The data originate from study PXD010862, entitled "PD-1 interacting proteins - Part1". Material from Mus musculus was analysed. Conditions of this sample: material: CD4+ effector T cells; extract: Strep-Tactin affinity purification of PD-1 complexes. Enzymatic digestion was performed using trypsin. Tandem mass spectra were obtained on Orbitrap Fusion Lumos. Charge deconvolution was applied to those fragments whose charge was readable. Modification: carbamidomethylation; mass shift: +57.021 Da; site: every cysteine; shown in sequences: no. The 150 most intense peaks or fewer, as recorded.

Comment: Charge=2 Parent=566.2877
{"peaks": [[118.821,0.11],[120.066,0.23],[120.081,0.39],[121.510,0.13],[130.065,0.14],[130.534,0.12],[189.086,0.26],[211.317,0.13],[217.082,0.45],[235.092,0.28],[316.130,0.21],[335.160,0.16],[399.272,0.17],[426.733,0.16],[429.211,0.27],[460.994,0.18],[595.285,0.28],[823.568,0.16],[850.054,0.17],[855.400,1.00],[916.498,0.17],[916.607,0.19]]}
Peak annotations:
mz,ion
120.07,y1
235.09,y2
316.13,b2
429.21,b3
217.08,y2-H2O
Interpretation: WELLQQVDT, 99%
Elemental formula: C51H78N12O17
Theoretical neutral mass: 1130.5608 Da
Bond coverage: 4 of 8
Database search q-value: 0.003
Neutral mass: 1130.561 Da
Order taken from the database: W1-E2, L4-V7